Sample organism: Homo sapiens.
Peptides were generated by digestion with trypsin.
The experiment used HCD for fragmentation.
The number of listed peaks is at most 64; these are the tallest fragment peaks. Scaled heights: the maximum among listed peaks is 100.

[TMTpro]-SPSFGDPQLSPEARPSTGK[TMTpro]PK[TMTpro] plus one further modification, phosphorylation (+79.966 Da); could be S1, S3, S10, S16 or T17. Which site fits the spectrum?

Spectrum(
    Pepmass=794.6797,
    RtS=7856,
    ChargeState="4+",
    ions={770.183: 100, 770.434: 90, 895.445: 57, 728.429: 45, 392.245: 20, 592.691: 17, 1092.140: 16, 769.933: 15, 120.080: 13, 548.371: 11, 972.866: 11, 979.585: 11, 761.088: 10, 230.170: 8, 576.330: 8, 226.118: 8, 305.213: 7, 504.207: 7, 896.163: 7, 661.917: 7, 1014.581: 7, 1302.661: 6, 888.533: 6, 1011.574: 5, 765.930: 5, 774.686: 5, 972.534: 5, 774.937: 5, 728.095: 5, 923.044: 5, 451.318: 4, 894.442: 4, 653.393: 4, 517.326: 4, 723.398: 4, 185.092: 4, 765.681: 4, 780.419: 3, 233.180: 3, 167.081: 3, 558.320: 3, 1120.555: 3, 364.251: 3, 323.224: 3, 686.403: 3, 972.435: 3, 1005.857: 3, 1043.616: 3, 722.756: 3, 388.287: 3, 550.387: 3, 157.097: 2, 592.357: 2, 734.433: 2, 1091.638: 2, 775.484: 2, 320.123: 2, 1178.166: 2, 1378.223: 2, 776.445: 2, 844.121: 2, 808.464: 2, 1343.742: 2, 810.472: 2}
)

Ion(s) y11^3 at 592.691, y7^2 at 661.917 and y11^2 at 888.533: match for S10, no match for S16. For b3 at 576.330, y15^3 at 761.088 and b6 at 895.445, S10 gives a match and placement on S3 gives none. There is a fit between y11^3 at 592.691, y7^2 at 661.917 and y11^2 at 888.533 and S10, and none between y11^3 at 592.691, y7^2 at 661.917 and y11^2 at 888.533 and T17. S10 bears the modification, and the peptide is [TMTpro]-SPSFGDPQLS[Phospho]PEARPSTGK[TMTpro]PK[TMTpro].

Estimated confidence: very high, 99%
Peak labels: 120.080 is immonium F, 157.097 is int. PS-CO, 167.081 is int. PS-H2O, 185.092 is int. PS, 226.118 is int. PQ, 305.213 is intact tag, 320.123 is int. FGD, 364.251 is a1, 392.245 is b1, 451.318 is y1, 504.207 is int. PSFGD, 517.326 is y9^3, 548.371 is y2, 558.320 is b3-H2O, 576.330 is b3, 592.691 is y11^3, 661.917 is y7^2, 723.398 is b4, 761.088 is y15^3, 770.183 is prec-H3PO4^4, 770.434 is prec-H3PO4^4 13C, 775.484 is y9^2, 780.419 is b5, 888.533 is y11^2, 895.445 is b6, 923.044 is y12-H3PO4^2, 979.585 is y13-H3PO4^2, 1043.616 is y14-H3PO4^2, 1092.140 is y15-H3PO4^2, 1120.555 is b8, 1178.166 is y17-H3PO4^2, 1302.661 is b10-H3PO4, 1343.742 is y20-H3PO4^2